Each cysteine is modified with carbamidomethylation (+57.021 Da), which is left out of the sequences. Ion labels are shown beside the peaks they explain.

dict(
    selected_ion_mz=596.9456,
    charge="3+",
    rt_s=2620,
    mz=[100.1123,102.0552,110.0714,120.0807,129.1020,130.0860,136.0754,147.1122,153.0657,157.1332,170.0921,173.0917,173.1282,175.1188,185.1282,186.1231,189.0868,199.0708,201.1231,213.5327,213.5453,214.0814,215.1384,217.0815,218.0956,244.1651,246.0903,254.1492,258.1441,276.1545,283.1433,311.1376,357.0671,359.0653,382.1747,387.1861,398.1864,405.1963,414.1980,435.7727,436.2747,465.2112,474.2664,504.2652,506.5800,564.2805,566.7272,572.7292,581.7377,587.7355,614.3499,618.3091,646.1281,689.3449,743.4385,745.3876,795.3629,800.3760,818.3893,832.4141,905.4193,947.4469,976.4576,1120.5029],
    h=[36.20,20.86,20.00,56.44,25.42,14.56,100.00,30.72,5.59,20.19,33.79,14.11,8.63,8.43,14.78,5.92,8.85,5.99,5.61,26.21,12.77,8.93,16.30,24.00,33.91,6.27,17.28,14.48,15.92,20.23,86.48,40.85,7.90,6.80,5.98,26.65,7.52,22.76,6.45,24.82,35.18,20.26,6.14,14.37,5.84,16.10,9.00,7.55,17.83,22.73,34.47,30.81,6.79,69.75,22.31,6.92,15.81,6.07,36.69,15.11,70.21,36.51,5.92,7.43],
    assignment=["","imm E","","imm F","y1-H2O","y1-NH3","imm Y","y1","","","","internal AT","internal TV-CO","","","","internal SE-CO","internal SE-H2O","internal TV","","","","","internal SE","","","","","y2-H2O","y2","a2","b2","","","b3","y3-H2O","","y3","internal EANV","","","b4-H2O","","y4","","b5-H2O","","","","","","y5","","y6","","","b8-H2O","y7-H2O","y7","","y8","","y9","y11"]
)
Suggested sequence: YFATVSGSASEANVEEK [0.99]
Precursor error: -3.6 ppm
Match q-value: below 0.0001
Source protein: Unconventional myosin-Va (Myo5a, Q99104)
Location: 179-195
Species: Mus musculus

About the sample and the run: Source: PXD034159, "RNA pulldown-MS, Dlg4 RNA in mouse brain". Sample source (organism): Mus musculus. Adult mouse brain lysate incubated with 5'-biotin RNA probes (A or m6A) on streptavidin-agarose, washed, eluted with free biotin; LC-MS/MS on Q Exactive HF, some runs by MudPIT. Recorded for this sample: material: brain lysate; extract: RNA pulldown eluate (biotin elution). The enzyme used for digestion was trypsin. Recorded on Q Exactive HF.